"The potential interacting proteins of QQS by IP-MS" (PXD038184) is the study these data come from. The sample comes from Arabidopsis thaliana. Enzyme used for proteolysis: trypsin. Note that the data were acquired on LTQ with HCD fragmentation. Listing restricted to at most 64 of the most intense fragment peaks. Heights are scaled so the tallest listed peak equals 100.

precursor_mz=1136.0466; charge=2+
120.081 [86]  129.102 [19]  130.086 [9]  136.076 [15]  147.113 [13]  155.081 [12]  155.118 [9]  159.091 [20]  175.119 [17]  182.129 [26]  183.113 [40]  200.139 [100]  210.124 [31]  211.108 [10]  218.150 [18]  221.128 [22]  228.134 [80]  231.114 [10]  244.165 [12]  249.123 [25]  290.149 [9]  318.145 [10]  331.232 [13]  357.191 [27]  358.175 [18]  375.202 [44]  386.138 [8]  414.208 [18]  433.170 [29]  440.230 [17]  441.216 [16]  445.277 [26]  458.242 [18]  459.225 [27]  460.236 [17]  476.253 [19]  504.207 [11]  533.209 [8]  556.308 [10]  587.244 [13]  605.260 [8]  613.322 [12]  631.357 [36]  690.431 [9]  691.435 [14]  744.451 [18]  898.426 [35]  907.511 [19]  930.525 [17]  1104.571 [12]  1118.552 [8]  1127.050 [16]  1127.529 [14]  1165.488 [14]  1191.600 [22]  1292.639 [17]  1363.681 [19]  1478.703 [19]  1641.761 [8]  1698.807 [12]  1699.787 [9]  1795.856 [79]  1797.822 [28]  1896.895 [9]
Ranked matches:
* QVFTPGYDATSC(pam)WLWNLAK, fairly confident, 90%
PTMs: propionamide on C12
Formula: C106H151N25O29S
Calculated mass: 2270.0830 Da
Mass error: -1.9 ppm
Share of listed intensity explained: 76%
Bond coverage: 17 of 18
Precursor neutral mass: 2270.079 Da
Order not fixed by the main ion series: Q1-V2
Assigned peaks: a2 at 200.139 | immonium F at 120.081 | b2 at 228.134 | y15 at 1795.856 | b3 at 375.202 | y5 at 631.357 | y15^2 at 898.426 | b2-H2O at 210.124 | PGYD internal at 433.170 | b4-NH3 at 459.225 | b3-H2O at 357.191 | y4 at 445.277 | FT internal at 249.123 | y9 at 1191.600 | FT-CO internal at 221.128 | immonium W at 159.091 | y1-H2O at 129.102 | y11 at 1363.681 | y12 at 1478.703 | b4 at 476.253 | y2 at 218.150 | b3-NH3 at 358.175 | y6 at 744.451 | b4-H2O at 458.242 | y10 at 1292.639 | y7 at 930.525 | parent-H2O^2 at 1127.050 | immonium Y at 136.076 | parent-NH3^2 at 1127.529 | y3 at 331.232 | y1 at 147.113 | y8 at 1104.571 | PG internal at 155.081 | y14 at 1698.807 | PGYDA internal at 504.207 | b2-NH3 at 211.108 | FT-H2O internal at 231.114 | PGY internal at 318.145 | y16 at 1896.895 | y1-NH3 at 130.086 | y13 at 1641.761 | PGYDAT internal at 605.260